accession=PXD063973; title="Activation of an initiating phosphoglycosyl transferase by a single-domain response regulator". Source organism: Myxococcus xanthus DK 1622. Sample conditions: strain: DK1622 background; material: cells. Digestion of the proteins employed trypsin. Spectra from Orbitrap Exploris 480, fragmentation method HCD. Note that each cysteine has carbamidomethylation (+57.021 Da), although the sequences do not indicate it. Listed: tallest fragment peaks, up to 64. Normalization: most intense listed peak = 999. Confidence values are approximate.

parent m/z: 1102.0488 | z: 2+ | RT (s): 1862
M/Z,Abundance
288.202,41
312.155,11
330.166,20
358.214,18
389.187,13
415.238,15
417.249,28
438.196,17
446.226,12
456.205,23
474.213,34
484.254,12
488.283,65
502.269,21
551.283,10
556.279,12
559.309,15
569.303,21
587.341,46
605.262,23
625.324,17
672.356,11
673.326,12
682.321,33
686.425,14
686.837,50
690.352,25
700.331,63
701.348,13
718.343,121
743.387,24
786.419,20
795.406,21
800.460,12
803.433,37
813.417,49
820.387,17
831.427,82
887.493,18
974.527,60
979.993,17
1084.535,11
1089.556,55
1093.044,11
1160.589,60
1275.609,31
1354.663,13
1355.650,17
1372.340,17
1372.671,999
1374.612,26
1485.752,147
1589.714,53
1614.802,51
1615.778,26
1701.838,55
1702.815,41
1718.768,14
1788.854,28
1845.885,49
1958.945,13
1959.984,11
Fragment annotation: 288.202 y2, 312.155 SEL-H2O internal, 330.166 SEL internal, 358.214 b3, 389.187 MLGS internal, 415.238 b4, 417.249 y3, 484.254 b5-H2O, 488.283 y4, 502.269 b5, 686.425 y6, 686.837 y13++, 690.352 a7, 700.331 b7-H2O, 718.343 b7, 743.387 y14++, 800.460 y7, 803.433 a8, 813.417 b8-H2O, 831.427 b8, 887.493 y8, 974.527 y9, 979.993 y19++, 1089.556 y10, 1093.044 prec-H2O++, 1160.589 y11, 1275.609 y12, 1354.663 y13-H2O, 1355.650 y13-NH3, 1372.671 y13, 1485.752 y14, 1614.802 y15, 1701.838 y16, 1788.854 y17, 1845.885 y18, 1958.945 y19
Candidates, best first:
1) LMLGSSELPDADSSNVVAEIR | 99%
Monoisotopic mass: 2202.0838 Da | Error: -0.3 ppm | Matched intensity: 81% | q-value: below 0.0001 | Taxon: Myxococcus xanthus